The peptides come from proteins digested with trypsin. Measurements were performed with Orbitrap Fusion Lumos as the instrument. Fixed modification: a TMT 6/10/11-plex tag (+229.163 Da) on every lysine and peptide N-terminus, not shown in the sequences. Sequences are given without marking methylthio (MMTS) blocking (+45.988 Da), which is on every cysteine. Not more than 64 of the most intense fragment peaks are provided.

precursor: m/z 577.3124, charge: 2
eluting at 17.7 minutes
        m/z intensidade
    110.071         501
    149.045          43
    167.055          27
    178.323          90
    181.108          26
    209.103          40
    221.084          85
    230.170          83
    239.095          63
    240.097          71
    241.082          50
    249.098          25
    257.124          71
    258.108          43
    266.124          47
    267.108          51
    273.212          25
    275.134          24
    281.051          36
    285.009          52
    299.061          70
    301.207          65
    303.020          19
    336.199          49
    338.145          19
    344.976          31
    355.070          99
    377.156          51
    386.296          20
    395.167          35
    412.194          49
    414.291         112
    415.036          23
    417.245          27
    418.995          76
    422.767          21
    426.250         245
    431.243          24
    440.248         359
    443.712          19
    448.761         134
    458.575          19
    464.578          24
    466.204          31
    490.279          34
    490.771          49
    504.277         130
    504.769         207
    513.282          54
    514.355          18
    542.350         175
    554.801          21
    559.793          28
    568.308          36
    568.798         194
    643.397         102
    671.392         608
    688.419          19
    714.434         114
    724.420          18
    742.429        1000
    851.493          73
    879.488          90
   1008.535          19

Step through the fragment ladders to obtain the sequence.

Precursor at m/z 577.3124 and 2+, hence neutral mass 1152.610 Da.

b series from the N-terminal end, starting value H+ (1.007):
b1 301.207: +300.200 = A with the terminal +229.16
b2 414.291: +113.084 = L/I
b3 542.350: +128.059 = Q
b4 671.392: +129.042 = E
b5 742.429: +71.037 = A
b6 879.488: +137.059 = H
Delta mass, final b ion to full peptide (MH+ minus water): 256.12 = perhaps Q + Q

Reading, N- to C-terminus: ALQEAH[256.12] (unresolved stretches are given as masses). L = Leu or Ile.

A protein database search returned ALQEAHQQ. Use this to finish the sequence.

256.12: QQ, 256.117 by calculation
The whole peptide comes to 1152.609 Da, against 1152.610 measured.

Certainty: confident, 99%
Fragment matches:
  110.071 immonium H
  181.108 int. AH-CO
  209.103 int. AH
  230.170 intact tag
  257.124 y2-H2O
  258.108 y2-NH3
  266.124 int. HQ
  273.212 a1
  275.134 y2
  301.207 b1
  338.145 int. EAH
  386.296 a2
  395.167 y3-NH3
  412.194 y3
  414.291 b2
  431.243 b6-H2O 2+
  440.248 b6 2+
  466.204 y4-NH3
  504.277 b7 2+
  514.355 a3
  542.350 b3
  568.308 precursor-H2O 2+
  568.798 precursor-NH3 2+
  643.397 a4
  671.392 b4
  714.434 a5
  724.420 b5-H2O
  742.429 b5
  851.493 a6
  879.488 b6